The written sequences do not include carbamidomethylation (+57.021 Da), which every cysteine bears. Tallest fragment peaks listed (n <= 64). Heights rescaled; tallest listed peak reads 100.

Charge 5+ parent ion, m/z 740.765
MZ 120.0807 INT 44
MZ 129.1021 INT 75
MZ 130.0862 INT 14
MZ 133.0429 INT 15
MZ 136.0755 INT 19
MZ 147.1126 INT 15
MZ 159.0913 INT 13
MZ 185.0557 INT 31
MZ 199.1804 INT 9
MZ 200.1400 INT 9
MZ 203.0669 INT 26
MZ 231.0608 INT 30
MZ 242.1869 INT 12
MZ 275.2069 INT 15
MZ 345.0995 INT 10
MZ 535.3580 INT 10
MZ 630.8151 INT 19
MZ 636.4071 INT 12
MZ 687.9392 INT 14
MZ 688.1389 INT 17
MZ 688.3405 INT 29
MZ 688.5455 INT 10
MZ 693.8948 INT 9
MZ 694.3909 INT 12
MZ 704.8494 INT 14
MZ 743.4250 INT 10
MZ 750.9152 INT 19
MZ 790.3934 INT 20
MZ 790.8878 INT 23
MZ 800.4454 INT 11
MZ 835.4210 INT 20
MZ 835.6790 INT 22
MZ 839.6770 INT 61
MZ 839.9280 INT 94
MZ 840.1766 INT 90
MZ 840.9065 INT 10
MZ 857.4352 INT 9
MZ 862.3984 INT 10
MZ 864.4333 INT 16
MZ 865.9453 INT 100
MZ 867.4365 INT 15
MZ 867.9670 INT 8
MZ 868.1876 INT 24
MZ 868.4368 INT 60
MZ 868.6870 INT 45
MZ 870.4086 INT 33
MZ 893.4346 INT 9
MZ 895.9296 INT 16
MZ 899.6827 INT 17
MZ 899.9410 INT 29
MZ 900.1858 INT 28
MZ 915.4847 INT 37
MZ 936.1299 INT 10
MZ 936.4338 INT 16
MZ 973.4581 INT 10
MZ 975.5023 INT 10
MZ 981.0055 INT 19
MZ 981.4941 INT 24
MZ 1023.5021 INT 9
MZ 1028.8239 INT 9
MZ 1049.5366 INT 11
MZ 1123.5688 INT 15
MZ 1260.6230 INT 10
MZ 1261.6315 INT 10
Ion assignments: y(1) 147.11 | y(2) 275.21 | y(4) 535.36 | y(5) 636.41 | y(9) 1123.57 | y(10) 1260.62 | y(10)^2 630.82 | y(13)^2 790.39 | y(14)^2 870.41 | b(2) 231.06 | b(3) 345.10 | b(15)^2 865.95 | b(16)^2 915.48 | b(17)^2 981.01 | y(1)-18 129.10 | y(1)-17 130.09 | b(15)-17^2 857.44 | a(2) 203.07 | imm. F 120.08 | imm. C(cam) 133.04 | y(13)^2 M+1 790.89 | y(10) M+1 1261.63
Top hit: DDNPNLPRLVRPEVDVMCTAFHDNEETFLKK
ID confidence: probable
Modifications: only the fixed ones
Elemental formula: C160H251N45O52S2
Monoisotopic mass: 3698.7821 Da
Matched intensity: 38%
Cleavages seen: 12 of 30
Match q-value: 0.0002
Taxon: Homo sapiens
Precursor neutral mass: 3698.789 Da

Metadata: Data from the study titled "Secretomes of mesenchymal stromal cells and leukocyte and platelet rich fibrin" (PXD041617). The sample derives from Homo sapiens. The sample: material: L-PRF conditioned medium; extract: conditioned medium, 3 kDa ultrafiltration. Proteolysis: trypsin. Instrument used: LTQ Orbitrap Elite. Fragmentation used: HCD.